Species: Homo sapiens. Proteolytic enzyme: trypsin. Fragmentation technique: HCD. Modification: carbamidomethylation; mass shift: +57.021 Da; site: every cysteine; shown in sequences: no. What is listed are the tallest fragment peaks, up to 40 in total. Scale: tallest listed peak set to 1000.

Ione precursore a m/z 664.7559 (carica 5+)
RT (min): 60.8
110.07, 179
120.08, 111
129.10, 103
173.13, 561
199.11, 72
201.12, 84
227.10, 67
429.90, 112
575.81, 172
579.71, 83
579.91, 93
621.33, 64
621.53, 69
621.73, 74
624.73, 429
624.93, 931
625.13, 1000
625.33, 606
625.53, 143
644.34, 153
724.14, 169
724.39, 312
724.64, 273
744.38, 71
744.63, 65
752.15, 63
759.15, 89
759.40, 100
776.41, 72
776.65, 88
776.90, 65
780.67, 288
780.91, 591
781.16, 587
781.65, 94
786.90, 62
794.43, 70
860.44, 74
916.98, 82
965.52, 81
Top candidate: SLPEHNYVVLRYLMGFLHAVSRESIFNK
Certainty: low
Explained peaks: 575.81 is y10²⁺ | 644.34 is y11²⁺ | 429.90 is y11³⁺ | 624.73 is y26⁵⁺ | 201.12 is b2 | 129.10 is y1-H2O | 173.13 is a2 | 110.07 is imm(H) | 120.08 is imm(F) | 624.93 is y26⁵⁺+i | 625.13 is y26⁵⁺+2i | 625.33 is y26⁵⁺+3i